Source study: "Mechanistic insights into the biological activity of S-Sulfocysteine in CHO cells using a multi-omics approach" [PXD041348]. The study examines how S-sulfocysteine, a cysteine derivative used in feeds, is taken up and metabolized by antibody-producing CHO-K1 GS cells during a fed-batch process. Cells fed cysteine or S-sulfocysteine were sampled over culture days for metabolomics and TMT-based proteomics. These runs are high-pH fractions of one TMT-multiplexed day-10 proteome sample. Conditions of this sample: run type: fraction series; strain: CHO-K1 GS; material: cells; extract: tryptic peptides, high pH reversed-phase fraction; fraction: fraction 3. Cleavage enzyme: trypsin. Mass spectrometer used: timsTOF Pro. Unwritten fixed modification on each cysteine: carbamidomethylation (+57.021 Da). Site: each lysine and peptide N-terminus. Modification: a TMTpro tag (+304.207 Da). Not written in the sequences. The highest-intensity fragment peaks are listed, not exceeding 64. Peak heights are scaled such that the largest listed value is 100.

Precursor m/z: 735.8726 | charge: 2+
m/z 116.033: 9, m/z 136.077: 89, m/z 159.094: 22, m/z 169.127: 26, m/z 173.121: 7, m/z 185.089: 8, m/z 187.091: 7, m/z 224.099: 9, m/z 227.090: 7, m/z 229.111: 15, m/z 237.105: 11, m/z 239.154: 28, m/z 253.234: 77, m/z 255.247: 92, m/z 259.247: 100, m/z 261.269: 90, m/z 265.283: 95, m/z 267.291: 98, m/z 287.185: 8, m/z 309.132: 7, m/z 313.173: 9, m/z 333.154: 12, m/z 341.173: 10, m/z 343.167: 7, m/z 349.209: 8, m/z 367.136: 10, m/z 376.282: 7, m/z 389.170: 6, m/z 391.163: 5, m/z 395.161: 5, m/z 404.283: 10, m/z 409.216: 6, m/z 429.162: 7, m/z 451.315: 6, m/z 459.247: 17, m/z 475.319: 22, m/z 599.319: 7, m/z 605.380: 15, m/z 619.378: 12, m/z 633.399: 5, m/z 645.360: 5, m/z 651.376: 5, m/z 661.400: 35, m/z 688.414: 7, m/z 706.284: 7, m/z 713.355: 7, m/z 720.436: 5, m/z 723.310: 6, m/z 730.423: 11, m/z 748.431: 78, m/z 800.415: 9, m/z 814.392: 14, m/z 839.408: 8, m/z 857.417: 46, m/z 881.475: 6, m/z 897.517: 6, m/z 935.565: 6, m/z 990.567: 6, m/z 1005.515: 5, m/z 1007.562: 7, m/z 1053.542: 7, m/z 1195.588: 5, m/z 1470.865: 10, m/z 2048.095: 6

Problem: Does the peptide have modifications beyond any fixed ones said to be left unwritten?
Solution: The answer is no.

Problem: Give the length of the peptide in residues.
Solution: Length: 10 residues.

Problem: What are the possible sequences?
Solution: VAWSPCGNYL, 99%

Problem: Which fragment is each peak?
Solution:
immonium Y	136.077
immonium W	159.094
b1	404.283
b2	475.319
a3	633.399
b3	661.400
y6-NH3	706.284
a4	720.436
y6	723.310
b4-H2O	730.423
b4	748.431
b6	1005.515

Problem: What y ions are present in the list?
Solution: y6.

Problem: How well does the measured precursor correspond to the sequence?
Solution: The calculated m/z comes out at 735.8722, for an error of +0.6 ppm.